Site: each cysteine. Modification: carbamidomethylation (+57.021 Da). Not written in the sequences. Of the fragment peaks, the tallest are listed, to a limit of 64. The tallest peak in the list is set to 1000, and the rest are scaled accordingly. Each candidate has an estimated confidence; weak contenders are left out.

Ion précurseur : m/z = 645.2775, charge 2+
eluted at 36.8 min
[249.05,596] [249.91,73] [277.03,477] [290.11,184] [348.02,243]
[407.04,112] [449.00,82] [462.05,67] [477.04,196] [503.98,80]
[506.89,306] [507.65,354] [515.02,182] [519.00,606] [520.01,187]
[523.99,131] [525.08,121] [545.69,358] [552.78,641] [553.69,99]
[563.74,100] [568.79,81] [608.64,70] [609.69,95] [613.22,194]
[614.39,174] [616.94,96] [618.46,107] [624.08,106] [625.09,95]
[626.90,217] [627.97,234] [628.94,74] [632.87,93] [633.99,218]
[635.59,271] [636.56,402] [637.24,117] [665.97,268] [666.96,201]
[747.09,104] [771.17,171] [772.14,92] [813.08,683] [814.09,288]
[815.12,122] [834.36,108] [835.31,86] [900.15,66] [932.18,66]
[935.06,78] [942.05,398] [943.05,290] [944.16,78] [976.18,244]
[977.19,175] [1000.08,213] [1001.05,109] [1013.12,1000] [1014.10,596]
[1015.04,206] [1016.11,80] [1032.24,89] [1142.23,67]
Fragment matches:
249.05 → a2
277.03 → b2
290.11 → y2
348.02 → b3
407.04 → y7^2+
449.00 → a4
462.05 → y4
477.04 → b4
507.65 → y9^2+
519.00 → y5
520.01 → y5 iso1
563.74 → y10^2+
624.08 → b5
665.97 → y6
771.17 → b6
772.14 → b6 iso1
813.08 → y7
814.09 → y7 iso1
942.05 → y8
943.05 → y8 iso1
1000.08 → b9
1001.05 → b9 iso1
1013.12 → y9
1014.10 → y9 iso1
Call: YLAEFM[Oxidation]GGDDR (confidence 99%)
Mods: oxidation on M6
Precursor error: +0.8 ppm
Cleavages seen: 8 of 10
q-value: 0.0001
Residues whose order the peaks leave open: G8-D9, D10-R11

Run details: Digestion was done with trypsin. Fragmentation type: CID. Low-resolution MS/MS; allow 0.5 m/z on fragment masses.